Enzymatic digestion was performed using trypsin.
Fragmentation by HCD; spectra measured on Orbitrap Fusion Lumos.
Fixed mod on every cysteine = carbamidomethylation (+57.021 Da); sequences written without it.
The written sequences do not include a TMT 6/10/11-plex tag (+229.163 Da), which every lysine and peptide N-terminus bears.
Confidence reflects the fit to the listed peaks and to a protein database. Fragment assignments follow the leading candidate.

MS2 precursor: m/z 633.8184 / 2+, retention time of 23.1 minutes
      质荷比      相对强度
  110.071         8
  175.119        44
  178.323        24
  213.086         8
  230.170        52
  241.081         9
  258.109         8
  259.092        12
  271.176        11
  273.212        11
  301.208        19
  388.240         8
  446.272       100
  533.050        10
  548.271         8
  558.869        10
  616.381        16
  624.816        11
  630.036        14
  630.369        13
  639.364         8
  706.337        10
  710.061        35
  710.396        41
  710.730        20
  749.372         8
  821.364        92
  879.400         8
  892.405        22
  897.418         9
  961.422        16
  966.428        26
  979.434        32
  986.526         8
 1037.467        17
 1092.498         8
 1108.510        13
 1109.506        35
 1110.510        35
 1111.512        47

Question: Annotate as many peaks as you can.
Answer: 446.272 is y4, 821.364 is b6, 230.170 is tag ion, 175.119 is y1, 979.434 is b8, 966.428 is y9, 892.405 is b7, 301.208 is b1, 961.422 is b8-H2O, 624.816 is precursor-H2O^2, 271.176 is y2-NH3, 273.212 is a1, 706.337 is b5, 388.240 is b2, 548.271 is b3, 879.400 is y8, 258.109 is int(ADA)

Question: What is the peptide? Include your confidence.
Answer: ASCSADASIR
Confidence in the match: confident